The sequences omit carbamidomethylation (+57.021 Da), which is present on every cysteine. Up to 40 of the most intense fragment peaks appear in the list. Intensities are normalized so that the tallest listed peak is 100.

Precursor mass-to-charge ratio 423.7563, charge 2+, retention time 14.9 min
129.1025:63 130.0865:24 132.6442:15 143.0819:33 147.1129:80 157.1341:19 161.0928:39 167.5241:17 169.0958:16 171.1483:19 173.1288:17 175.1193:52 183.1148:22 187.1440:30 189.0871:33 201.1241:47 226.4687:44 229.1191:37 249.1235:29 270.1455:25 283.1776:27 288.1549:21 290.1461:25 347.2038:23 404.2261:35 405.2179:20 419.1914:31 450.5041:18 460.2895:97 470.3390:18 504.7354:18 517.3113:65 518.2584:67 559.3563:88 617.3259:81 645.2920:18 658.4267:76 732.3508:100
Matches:
1. STVVIATR	99%
Monoisotopic mass: 845.4971 Da
Precursor error: +1.2 ppm
Explained intensity: 30%
Measured neutral mass: 845.498 Da
Labelled peaks: 460.2895: y4, 559.3563: y5, 658.4267: y6, 175.1193: y1, 161.0928: a2, 189.0871: b2, 270.1455: b3-H2O, 347.2038: y3, 288.1549: b3

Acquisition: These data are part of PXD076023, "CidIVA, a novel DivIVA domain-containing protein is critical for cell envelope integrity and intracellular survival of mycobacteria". Recorded for this sample: organism: Mycobacterium smegmatis; material: cell lysate immunoprecipitate; treatment: anti-FLAG pull-down; time: 12 h growth. Proteolysis was carried out with trypsin. Tandem mass spectra were obtained on orbitrap by means of HCD fragmentation.